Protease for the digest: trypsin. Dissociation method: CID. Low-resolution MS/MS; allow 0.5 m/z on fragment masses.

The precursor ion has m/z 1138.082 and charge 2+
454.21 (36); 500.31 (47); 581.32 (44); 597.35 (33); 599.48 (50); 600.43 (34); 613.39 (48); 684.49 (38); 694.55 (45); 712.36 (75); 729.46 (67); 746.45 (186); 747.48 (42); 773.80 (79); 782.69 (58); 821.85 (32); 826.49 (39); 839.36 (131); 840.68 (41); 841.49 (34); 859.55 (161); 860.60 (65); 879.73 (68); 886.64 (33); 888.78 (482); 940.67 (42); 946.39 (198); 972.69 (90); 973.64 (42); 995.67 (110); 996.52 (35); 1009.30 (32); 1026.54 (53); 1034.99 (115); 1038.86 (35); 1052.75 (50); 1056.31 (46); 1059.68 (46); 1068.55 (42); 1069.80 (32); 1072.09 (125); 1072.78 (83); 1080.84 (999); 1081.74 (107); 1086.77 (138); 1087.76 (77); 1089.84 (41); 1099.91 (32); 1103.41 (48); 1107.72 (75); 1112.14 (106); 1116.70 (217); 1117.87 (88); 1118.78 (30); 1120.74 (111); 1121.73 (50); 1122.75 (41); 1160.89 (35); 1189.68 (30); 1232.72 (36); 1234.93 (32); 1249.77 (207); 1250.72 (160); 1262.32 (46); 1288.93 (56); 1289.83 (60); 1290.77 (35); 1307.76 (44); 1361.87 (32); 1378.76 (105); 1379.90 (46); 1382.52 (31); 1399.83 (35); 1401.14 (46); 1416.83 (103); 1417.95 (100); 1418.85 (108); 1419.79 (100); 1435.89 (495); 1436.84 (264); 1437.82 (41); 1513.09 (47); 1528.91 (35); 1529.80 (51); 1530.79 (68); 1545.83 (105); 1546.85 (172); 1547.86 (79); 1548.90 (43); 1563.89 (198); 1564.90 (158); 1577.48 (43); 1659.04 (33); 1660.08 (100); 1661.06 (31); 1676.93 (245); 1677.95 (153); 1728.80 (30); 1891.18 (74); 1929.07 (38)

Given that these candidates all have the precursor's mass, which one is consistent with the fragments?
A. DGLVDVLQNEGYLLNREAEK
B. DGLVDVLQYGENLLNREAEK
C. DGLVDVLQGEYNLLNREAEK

Answer: C

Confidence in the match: very high, 99%
Annotation:
b5: 500.31
b6-H2O: 581.32
b6: 599.48
a7: 684.49
b7-H2O: 694.55
b7: 712.36
y6-NH3: 729.46
y6: 746.45
y6 iso1: 747.48
y13(2+): 782.69
y14(2+): 839.36
b8: 840.68
y7: 859.55
y7 iso1: 860.60
y15(2+): 888.78
y16(2+): 946.39
y8: 972.69
y8 iso1: 973.64
y17(2+): 995.67
b10: 1026.54
y19(2+): 1080.84
y9: 1086.77
y9 iso1: 1087.76
b11: 1189.68
y10-NH3: 1232.72
y10: 1249.77
y10 iso1: 1250.72
y11: 1378.76
y11 iso1: 1379.90
b13-NH3: 1399.83
b13: 1416.83
b13 iso1: 1417.95
y12-NH3: 1418.85
y12-NH3 iso1: 1419.79
y12: 1435.89
y12 iso1: 1436.84
b14: 1529.80
y13-H2O: 1545.83
y13-NH3: 1546.85
y13-NH3 iso1: 1547.86
y13: 1563.89
y13 iso1: 1564.90
y14-H2O: 1659.04
y14: 1676.93
y14 iso1: 1677.95
y16: 1891.18
b17: 1929.07